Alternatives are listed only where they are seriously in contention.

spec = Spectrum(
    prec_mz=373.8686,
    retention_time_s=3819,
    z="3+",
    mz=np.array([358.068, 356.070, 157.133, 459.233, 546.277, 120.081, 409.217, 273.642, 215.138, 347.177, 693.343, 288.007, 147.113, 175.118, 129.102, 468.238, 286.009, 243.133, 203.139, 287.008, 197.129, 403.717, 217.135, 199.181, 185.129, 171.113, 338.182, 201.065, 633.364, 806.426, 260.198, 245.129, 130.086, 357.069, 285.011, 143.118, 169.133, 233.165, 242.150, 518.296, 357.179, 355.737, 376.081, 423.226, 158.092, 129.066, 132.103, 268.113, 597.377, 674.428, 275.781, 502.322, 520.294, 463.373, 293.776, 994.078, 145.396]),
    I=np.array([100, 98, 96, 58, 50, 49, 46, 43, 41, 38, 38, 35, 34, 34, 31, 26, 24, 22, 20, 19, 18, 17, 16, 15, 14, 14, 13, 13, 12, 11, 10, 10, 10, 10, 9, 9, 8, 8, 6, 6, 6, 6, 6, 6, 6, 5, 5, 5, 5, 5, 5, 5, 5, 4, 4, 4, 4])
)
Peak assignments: 157.133 is a2, 459.233 is y7-H2O 2+, 546.277 is y4, 120.081 is imm(F), 409.217 is y3, 273.642 is y4 2+, 215.138 is internal IE-CO, 347.177 is y5 2+, 693.343 is y5, 175.118 is y1, 468.238 is y7 2+, 243.133 is internal IE, 403.717 is y6 2+, 185.129 is b2, 338.182 is y2, 806.426 is y6, 158.092 is y1-NH3
Best candidate: AIELFHAYR
Reliability: 99%
Modifications: none | Monoisotopic mass: 1118.5873 Da | Error: -2.9 ppm | Explained intensity: 50% | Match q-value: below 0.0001

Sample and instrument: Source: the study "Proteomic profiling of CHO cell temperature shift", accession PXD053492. Sample: Cricetulus griseus. Recorded for this sample: strain: CHO-K1 (monoclonal antibody producing); material: cells; medium: SFM-II; treatment: temperature shift to 31 °C. Protein digestion was performed with trypsin. MS/MS on Orbitrap Eclipse, fragmentation by HCD.